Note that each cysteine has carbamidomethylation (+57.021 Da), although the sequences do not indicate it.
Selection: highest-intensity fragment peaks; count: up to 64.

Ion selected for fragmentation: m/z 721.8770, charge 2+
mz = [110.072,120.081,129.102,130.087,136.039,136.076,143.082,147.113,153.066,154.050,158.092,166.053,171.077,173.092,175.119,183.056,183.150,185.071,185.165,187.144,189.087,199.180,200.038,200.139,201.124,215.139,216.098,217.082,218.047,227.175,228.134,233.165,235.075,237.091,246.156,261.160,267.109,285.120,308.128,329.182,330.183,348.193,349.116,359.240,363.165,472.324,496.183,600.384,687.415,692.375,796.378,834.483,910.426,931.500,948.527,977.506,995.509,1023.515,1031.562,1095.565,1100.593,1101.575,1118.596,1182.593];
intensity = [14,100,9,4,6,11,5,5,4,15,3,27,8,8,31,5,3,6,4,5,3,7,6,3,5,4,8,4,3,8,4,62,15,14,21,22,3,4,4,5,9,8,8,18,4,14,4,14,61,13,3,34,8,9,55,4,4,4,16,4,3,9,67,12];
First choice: FLSM[+15.9949]NFSQLLAR
Confidence: 0.99
Modified residues: oxidation on M4
Mass error: +0.5 ppm
Matched intensity: 72%
Fragment annotation:
| m/z | ion |
|---|---|
| 175.119 | y1 |
| 246.156 | y2 |
| 359.240 | y3 |
| 472.324 | y4 |
| 600.384 | y5 |
| 687.415 | y6 |
| 834.483 | y7 |
| 948.527 | y8 |
| 1095.565 | y9 |
| 1182.593 | y10 |
| 261.160 | b2 |
| 348.193 | b3 |
| 158.092 | y1-NH3 |
| 931.500 | y8-NH3 |
| 1031.562 | y9-CH4SO |
| 1118.596 | y10-CH4SO |
| 330.183 | b3-H2O |
| 233.165 | a2 |
| 199.180 | internal LL-CO |
| 201.124 | internal LS |
| 216.098 | internal SQ |
| 227.175 | internal LL |
| 235.075 | internal SM[+15.9949] |
| 329.182 | internal SQL |
| 349.116 | internal SM[+15.9949]N |
| 363.165 | internal FSQ |
| 496.183 | internal SM[+15.9949]NF |
| 120.081 | immonium F |

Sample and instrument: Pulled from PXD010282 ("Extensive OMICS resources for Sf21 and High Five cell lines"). The study's record names Spodoptera frugiperda and Trichoplusia ni. Experimental condition: strain: Sf21; material: cells; extract: tryptic peptides, high pH reversed-phase prefractionated; method: MaxQuant Andromeda peak list, HCD FTMS. The peptides result from digestion with trypsin. The peak lists were processed by MaxQuant, which moves fragments of known charge to their 1+ m/z.